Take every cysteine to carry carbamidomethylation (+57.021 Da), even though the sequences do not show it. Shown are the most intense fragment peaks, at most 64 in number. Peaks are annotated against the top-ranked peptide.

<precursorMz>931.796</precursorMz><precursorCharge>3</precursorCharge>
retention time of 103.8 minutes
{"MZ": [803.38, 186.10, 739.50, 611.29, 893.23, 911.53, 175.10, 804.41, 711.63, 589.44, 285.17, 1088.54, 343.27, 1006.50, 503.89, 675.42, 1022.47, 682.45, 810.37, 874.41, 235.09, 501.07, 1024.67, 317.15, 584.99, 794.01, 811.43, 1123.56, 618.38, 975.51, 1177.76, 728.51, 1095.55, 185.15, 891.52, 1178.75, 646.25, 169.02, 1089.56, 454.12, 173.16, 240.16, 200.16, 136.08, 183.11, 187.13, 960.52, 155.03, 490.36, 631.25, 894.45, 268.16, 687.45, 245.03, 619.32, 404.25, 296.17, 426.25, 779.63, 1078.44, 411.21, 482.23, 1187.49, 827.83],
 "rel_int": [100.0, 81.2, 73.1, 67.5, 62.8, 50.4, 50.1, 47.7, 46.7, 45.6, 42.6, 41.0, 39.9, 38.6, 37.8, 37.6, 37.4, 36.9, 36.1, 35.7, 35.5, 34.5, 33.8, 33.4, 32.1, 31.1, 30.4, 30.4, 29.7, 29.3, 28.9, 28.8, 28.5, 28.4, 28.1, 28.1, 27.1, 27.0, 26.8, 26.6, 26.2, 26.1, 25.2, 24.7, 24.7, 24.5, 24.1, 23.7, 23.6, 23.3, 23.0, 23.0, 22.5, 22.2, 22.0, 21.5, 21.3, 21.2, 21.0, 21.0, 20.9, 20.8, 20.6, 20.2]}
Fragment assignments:
- 175.10: y1+ +R
- 343.27: y3+ +PA
- 490.36: y4+ +M(+15.99)
- 618.38: y5+ +Q
- 675.42: y6+ +G
- 803.38: y8+ +GA
- 874.41: y9+ +A
- 975.51: y10+ +T
- 1088.54: y11+ +L
- 1187.49: y12+ +V
- 186.10: b2+ +AN
- 285.17: b3+ +V
- 1078.44: b10+
- 711.63: b13++ +VIM
- 960.52: b18++
- 1024.67: b20++ +AG
- 169.02: b2-NH3+
- 268.16: b3-NH3+
- 136.08: Imm-Y
- 804.41: y8+ 13C
- 1089.56: y11+ 13C
Top hit: ANVPASM(+15.99)VEYVIMGQVLTAGAGQM(+15.99)PAR (very high)
Modified residues: oxidation on M7 and oxidation on M24
Monoisotopic mass: 2792.3659 Da
Explained intensity: 37%
Backbone bonds with an ion: 15 of 26
Protein: Probable acetyl-CoA acetyltransferase (MSMEG_4920, A0R1Y7)
Location: 37-63

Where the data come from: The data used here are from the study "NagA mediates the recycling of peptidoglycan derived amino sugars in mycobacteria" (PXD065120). The biological source of the sample is Mycolicibacterium smegmatis. Recorded for this sample: material: whole cells; medium: Middlebrook 7H9; time: mid-exponential phase (OD600 0.8); genotype: wild type. The digesting enzyme was trypsin. Instrument = Orbitrap Fusion. Expect fragment mass errors of up to 0.5 m/z.